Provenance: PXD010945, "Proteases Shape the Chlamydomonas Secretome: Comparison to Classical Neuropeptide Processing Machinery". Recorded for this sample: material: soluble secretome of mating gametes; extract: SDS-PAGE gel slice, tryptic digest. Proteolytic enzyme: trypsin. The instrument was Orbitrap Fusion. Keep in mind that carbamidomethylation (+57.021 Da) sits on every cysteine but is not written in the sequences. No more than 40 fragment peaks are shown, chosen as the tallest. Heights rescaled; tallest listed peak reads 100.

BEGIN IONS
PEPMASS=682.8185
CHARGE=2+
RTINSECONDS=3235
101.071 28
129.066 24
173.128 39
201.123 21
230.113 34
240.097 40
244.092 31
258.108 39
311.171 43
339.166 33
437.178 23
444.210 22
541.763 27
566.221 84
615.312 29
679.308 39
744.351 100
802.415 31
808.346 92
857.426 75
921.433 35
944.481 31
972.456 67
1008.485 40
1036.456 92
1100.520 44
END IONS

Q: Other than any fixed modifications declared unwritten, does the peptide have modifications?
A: Yes, the peptide carries oxidation on M9.

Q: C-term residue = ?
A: Arginine (R)

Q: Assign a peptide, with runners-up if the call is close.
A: VTQDIEIEM(+15.99)DR (0.99)

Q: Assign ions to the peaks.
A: 101.071 imm(Q), 173.128 a2, 201.123 b2, 230.113 internal-TQ, 244.092 internal-QD, 311.171 b3-H2O, 437.178 y3, 444.210 b4, 566.221 y4, 679.308 y5, 744.351 y6-CH4SO, 808.346 y6, 921.433 y7, 972.456 y8-CH4SO, 1036.456 y8, 1100.520 y9-CH4SO

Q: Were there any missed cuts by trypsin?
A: There are none.

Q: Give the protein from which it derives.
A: Uncharacterized protein (CHLRE_03g183400v5, A8JH83), residues 138 to 148.

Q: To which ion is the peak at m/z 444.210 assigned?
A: The ion observed at m/z 444.210 is b4. It represents the first 4 residues (VTQD), charge 1+.